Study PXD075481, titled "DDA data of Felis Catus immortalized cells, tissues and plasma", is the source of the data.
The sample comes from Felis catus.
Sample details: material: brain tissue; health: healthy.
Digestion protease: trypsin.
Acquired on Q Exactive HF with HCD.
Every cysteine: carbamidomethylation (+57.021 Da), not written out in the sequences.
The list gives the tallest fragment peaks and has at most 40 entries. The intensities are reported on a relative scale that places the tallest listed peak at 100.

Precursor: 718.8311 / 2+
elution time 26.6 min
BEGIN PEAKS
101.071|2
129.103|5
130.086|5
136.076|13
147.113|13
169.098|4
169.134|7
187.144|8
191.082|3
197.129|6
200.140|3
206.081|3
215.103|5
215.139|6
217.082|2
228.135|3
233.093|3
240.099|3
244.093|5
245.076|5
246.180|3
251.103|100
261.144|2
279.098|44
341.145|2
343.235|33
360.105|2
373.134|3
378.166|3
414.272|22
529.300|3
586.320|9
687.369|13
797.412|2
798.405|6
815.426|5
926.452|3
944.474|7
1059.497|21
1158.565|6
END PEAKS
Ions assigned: 147.113 -> y1 | 246.180 -> y2 | 343.235 -> y3 | 414.272 -> y4 | 529.300 -> y5 | 586.320 -> y6 | 687.369 -> y7 | 815.426 -> y8 | 944.474 -> y9 | 1059.497 -> y10 | 1158.565 -> y11 | 279.098 -> b2 | 378.166 -> b3 | 129.103 -> y1-H2O | 130.086 -> y1-NH3 | 797.412 -> y8-H2O | 798.405 -> y8-NH3 | 926.452 -> y9-H2O | 251.103 -> a2 | 169.098 -> AP internal | 169.134 -> PV-CO internal | 197.129 -> PV internal | 215.103 -> VD internal | 217.082 -> DE-CO internal | 244.093 -> GDA internal | 245.076 -> DE internal | 341.145 -> GDAP internal | 373.134 -> DEQ internal | 101.071 -> imm Q | 136.076 -> imm Y
Sequences that fit: {"DYVDEQTGDAPVK": 0.99}
Chemical formula: C61H93N15O25 | Calculated mass: 1435.6467 Da | Explained intensity: 91% | Protein: VPS50 subunit of EARP/GARPII complex (VPS50, A0ABI7WMN8) | Organism: Felis catus | Measured neutral mass: 1435.648 Da | Residues the ladder does not order: D1-Y2